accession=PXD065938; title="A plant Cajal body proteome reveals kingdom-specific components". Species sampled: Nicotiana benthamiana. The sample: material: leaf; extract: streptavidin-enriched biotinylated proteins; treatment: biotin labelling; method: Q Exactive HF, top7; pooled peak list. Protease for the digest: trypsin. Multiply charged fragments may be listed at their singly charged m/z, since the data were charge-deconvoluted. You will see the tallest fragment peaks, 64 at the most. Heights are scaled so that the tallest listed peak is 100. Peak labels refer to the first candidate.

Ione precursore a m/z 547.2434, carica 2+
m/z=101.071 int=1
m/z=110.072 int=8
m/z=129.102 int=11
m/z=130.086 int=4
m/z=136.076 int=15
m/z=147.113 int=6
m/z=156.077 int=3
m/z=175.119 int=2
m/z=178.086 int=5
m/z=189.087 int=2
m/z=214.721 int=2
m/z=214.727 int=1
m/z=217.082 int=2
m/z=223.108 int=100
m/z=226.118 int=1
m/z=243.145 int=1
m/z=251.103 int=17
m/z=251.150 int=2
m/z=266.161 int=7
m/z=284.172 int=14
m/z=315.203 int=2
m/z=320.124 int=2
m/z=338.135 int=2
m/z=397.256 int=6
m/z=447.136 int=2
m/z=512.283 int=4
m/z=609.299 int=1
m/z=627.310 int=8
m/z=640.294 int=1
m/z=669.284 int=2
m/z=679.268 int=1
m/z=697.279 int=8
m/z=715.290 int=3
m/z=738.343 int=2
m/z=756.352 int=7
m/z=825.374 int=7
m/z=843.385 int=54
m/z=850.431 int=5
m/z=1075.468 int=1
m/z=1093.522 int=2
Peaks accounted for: y(1) +K = 147.113 | y(2) +H = 284.172 | y(3) +I = 397.256 | y(4) +D = 512.283 | y(5) +D = 627.310 | y(6) +E = 756.352 | y(7) +S = 843.385 | b(2) +SY = 251.103 | b(3) +S = 338.135 | y(1)-H2O = 129.102 | y(1)-NH3 = 130.086 | y(2)-H2O = 266.161 | y(5)-H2O = 609.299 | y(6)-H2O = 738.343 | y(7)-H2O = 825.374 | b(3)-H2O = 320.124 | a(2) = 223.108 | int(SE-CO) = 189.087 | int(SE) = 217.082 | int(IH) = 251.150 | int(SEDD) = 447.136 | imm(H) = 110.072 | imm(Y) = 136.076
Match: SYSEDDIHK
Match confidence: confident, 99%
Calculated monoisotopic mass: 1092.4724 Da
Share of listed intensity explained: 88%
Bonds covered: 7 of 8
Measured neutral mass: 1092.472 Da
Order not shown by the fragments: S1-Y2